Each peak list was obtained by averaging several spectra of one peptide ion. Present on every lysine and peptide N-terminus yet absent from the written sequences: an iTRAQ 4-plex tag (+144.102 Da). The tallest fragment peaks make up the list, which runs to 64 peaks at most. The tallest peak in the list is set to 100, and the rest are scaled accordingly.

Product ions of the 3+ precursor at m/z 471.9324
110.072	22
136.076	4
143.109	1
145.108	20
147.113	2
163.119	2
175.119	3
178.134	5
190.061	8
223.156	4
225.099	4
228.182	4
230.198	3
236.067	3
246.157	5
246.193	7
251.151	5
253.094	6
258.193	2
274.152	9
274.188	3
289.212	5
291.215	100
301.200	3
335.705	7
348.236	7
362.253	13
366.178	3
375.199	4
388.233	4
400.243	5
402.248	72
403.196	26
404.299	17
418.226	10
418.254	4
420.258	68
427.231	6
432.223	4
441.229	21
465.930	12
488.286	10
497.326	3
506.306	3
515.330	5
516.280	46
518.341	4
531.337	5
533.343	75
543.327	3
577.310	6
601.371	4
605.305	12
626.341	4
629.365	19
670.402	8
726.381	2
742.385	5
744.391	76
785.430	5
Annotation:
291.215 y1
420.258 y2
533.343 y3
670.402 y4
335.705 y4^2+
785.430 y5
506.306 y7^2+
274.152 b1
403.196 b2
516.280 b3
629.365 b4
744.391 b5
441.229 b6^2+
274.188 y1-17
402.248 y2-18
515.330 y3-18
726.381 b5-18
432.223 b6-18^2+
246.157 a1
375.199 a2
488.286 a3
601.371 a4
465.930 precursor-18^3+
223.156 int HL-28
225.099 int DH-28
251.151 int HL
253.094 int DH
366.178 int LDH
110.072 H immonium
145.108 cleaved tag
Suggested sequence: EELLDHLEK - 99%
Modified residues: only the fixed ones; Chemical formula: C57[13C]6H104N14[15N]2O20; Monoisotopic mass: 1412.7755 Da; Cleavages seen: 8 of 8; Residues the ladder does not order: none

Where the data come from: In terms of species, the sample is from Plasmodium falciparum. The fragments were produced by HCD.